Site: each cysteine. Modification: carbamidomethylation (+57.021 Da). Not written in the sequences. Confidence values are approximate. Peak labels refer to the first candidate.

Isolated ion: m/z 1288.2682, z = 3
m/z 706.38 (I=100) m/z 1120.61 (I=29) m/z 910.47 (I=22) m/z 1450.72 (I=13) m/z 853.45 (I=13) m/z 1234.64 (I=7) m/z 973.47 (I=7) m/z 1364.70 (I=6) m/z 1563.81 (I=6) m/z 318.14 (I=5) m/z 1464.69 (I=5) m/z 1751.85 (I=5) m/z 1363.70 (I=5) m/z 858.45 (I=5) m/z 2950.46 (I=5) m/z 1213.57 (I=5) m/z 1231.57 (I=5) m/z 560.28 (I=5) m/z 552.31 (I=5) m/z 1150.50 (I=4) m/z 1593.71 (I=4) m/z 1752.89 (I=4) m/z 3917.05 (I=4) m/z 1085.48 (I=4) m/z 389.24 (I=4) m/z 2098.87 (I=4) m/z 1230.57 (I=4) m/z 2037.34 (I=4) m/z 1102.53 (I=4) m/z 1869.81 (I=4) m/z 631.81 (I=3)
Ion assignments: 318.14 int PGY | 389.24 y3 | 552.31 y4 | 706.38 y6 | 853.45 y7 | 858.45 b7 | 910.47 y8 | 973.47 b8 | 1085.48 b9-17 | 1102.53 b9 | 1120.61 y10 | 1150.50 b19^2+ | 1213.57 b10-17 | 1230.57 b10 | 1231.57 b10 M+1 | 1234.64 y11 | 1363.70 y12 | 1364.70 y12 M+1 | 1450.72 y13 | 1464.69 b12 | 1563.81 y14 | 1593.71 b13 | 1751.85 y16 | 1869.81 b15
Candidates:
1. QRIESLMDEQSFEEFNQGMLSENPLGFPGYLEK (0.99)
Formula: C170H256N42O57S2
Theoretical neutral mass: 3861.7866 Da
Intensity explained: 90%
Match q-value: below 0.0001
Protein: Acetyl-coenzyme A carboxylase carboxyl transferase subunit beta (accD, C0SP93)
Residues: 64-96
Observed mass: 3861.783 Da
Order not fixed by the main ion series: Q1-M7, S11-F12, E14-F15, N16-Q17, G18-M19, P24-L25, P28-G29, L31-K33

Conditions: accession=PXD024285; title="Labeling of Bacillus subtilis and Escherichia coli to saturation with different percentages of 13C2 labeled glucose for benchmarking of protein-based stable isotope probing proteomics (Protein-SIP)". The study's record names Escherichia coli and Bacillus subtilis subsp. subtilis 6051-HGW. The protein sample was treated with trypsin for digestion. The mass spectrometer used was Q Exactive Plus, with HCD as the fragmentation method.